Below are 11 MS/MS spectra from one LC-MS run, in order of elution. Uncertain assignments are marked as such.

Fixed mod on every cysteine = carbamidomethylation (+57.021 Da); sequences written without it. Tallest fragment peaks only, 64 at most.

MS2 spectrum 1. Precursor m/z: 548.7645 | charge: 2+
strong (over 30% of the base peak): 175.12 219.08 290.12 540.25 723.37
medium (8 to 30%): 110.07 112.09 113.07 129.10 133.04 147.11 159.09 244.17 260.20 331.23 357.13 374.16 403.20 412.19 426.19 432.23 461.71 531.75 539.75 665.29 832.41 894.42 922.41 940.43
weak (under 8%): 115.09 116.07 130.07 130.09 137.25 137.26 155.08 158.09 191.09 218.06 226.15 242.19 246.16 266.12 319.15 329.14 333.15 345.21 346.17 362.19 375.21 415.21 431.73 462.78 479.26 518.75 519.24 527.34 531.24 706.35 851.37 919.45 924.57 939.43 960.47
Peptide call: none found

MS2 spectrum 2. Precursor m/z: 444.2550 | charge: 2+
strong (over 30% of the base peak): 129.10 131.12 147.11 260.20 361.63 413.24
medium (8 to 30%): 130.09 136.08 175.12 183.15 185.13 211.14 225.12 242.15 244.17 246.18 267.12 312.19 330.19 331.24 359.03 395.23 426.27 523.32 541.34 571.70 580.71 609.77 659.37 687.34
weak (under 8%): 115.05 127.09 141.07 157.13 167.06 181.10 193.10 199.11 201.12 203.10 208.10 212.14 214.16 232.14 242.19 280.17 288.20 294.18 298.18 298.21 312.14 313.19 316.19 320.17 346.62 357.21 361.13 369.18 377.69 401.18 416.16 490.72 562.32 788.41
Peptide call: no reliable match

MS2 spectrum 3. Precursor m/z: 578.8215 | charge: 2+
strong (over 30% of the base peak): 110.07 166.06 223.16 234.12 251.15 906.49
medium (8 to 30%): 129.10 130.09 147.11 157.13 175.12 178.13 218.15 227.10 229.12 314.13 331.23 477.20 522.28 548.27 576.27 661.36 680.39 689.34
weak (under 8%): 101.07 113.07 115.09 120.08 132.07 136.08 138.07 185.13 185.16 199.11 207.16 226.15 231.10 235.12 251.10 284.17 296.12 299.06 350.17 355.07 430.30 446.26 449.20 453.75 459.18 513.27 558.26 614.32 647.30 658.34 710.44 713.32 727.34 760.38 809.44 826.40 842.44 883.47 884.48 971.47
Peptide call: not identified

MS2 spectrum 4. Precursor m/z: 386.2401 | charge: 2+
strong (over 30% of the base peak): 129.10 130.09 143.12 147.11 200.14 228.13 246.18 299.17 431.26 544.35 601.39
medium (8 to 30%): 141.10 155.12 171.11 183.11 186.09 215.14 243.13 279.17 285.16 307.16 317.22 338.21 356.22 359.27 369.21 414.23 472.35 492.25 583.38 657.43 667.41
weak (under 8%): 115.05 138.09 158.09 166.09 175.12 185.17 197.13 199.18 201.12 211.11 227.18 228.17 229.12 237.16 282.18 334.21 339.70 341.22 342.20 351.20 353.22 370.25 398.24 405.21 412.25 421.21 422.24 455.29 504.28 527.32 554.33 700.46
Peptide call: NLLNAVK
Chance of being right: 95%
Calculated monoisotopic mass: 770.4650 Da; Mass error: +0.8 ppm; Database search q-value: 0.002
Ion assignments:
129.10  y1-18
130.09  y1-17
147.11  y1
200.14  a2
211.11  b2-17
228.13  b2
228.17  y2-18
246.18  y2
285.16  int NAV
299.17  int LNA
317.22  y3
341.22  b3
398.24  int LNAV
412.25  int LLNA
414.23  y4-17
431.26  y4
527.32  y5-17
544.35  y5
657.43  y6

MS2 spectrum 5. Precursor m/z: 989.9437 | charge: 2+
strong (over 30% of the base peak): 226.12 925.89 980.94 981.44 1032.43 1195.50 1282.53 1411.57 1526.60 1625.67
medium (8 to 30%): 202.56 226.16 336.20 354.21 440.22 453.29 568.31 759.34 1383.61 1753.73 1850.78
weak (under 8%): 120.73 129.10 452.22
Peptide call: unidentified

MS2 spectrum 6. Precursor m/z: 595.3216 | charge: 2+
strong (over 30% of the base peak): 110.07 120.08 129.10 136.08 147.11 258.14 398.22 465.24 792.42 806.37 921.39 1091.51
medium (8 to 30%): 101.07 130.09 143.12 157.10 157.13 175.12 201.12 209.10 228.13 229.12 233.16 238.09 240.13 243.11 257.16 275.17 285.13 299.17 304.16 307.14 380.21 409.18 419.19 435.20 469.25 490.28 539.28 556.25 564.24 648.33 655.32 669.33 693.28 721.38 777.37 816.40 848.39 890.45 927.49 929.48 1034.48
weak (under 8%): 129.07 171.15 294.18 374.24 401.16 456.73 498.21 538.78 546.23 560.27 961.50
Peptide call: unidentified

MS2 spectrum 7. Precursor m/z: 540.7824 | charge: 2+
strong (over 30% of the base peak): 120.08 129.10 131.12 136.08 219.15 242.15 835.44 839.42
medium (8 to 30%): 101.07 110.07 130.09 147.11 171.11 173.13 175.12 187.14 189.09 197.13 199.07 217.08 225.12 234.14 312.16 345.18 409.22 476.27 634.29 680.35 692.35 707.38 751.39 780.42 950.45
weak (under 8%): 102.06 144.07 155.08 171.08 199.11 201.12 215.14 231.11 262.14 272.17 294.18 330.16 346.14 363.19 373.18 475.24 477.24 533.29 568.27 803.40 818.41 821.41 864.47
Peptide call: DTLAFTAVDK
Chance of being right: 95%
Calculated monoisotopic mass: 1079.5499 Da; Mass error: +0.3 ppm; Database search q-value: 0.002; Protein: Nucleotidase-like protein (SHCRBa_004_I20_R_310, A0A059PZW2)
Ion assignments:
120.08  imm(F)
129.10  y1-18
130.09  y1-17
147.11  y1
189.09  a2
199.07  b2-18
217.08  b2
262.14  y2
312.16  b3-18
330.16  b3
533.29  y5
680.35  y6
751.39  y7
864.47  y8

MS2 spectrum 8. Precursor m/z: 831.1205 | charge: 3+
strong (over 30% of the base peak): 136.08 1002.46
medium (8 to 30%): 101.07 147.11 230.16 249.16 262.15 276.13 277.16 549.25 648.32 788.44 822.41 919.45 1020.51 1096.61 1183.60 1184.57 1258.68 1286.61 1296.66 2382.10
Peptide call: LYNKVPPNGLVLYTGTIVTEDGK
Chance of being right: 90%
Calculated monoisotopic mass: 2490.3370 Da; Mass error: +1.1 ppm; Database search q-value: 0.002
Ion assignments:
136.08  imm(Y)
147.11  y1
249.16  a2
277.16  b2
549.25  y5
648.32  y6
1020.51  y10
1096.61  b10
1183.60  y11
1296.66  y12

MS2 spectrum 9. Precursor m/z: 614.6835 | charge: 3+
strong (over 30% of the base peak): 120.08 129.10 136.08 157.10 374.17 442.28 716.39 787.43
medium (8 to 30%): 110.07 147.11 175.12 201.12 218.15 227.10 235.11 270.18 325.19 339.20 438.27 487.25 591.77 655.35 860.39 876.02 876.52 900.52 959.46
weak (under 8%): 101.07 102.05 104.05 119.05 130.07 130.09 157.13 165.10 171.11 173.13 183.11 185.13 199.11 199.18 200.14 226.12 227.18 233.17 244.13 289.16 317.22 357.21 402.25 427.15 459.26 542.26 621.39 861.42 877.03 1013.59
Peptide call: GVLSVPEFILAGDNLVAK
Chance of being right: 99%
Calculated monoisotopic mass: 1841.0299 Da; Mass error: -0.6 ppm; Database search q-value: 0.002; Protein: Autophagy-related protein 3 (SHCRBa_159_H10_F_90, A0A059PZR4)
Ion assignments:
102.05  imm(E)
120.08  imm(F)
129.10  a2
130.09  y1-17
147.11  y1
157.10  b2
157.13  int LA-28
171.11  int VA
185.13  int LA
199.11  int PE-28
199.18  int IL-28
200.14  y2-18
201.12  y2-17
218.15  y2
227.10  int PE
227.18  int IL
270.18  b3
317.22  y3
339.20  b4-18
357.21  b4
374.17  int PEF
438.27  b5-18
487.25  int PEFI
716.39  y7
787.43  y8
900.52  y9
1013.59  y10

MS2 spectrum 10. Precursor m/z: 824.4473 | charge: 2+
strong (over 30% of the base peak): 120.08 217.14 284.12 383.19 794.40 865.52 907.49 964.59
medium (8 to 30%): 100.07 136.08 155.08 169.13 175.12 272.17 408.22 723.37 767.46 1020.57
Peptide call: unknown

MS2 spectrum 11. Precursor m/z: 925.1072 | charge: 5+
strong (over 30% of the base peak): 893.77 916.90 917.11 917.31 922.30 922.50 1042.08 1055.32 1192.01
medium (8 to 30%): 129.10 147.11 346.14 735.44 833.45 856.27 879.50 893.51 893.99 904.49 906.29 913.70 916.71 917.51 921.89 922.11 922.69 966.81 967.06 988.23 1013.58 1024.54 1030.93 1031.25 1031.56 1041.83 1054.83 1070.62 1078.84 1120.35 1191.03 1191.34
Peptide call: no peptide assigned

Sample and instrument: The proteins were cleaved with trypsin. Instrument: Q Exactive.